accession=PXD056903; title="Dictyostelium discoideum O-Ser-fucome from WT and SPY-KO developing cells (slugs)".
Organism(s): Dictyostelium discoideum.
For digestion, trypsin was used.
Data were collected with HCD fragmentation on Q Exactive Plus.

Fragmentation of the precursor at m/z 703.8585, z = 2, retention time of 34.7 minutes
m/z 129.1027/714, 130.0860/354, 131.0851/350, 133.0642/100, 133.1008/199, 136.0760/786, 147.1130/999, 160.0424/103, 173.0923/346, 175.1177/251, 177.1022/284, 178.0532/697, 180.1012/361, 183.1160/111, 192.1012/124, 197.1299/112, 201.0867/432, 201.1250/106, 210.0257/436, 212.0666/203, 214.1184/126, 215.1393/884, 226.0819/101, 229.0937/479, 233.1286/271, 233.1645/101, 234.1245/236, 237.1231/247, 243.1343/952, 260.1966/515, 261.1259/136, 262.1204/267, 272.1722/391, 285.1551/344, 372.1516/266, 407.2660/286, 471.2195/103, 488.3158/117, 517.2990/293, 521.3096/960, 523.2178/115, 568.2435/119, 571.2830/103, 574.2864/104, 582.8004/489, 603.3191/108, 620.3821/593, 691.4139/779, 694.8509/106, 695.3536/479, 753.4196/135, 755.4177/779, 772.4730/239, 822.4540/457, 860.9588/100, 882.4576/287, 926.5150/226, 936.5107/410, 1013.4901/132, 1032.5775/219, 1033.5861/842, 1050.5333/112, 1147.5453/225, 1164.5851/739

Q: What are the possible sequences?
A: IENNNMAVNFIK (99%)

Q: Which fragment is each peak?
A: 129.1027 (y1-H2O+); 130.0860 (y1-NH3+); 147.1130 (y1+); 214.1184 (int(VN)); 215.1393 (a2+); 229.0937 (int(NN)); 234.1245 (int(NF-CO)); 243.1343 (b2+); 260.1966 (y2+); 262.1204 (int(NF)); 285.1551 (int(AVN)); 407.2660 (y3+); 471.2195 (b4+); 521.3096 (y4+); 568.2435 (b5-NH3+); 574.2864 (y10-NH3++); 582.8004 (y10++); 620.3821 (y5+); 691.4139 (y6+); 694.8509 (precursor-H2O++); 695.3536 (precursor-NH3++); 822.4540 (y7+); 1050.5333 (y9+); 1147.5453 (y10-NH3+); 1164.5851 (y10+)

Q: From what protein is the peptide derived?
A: Gelation factor (abpC, P13466), residues 72 to 83.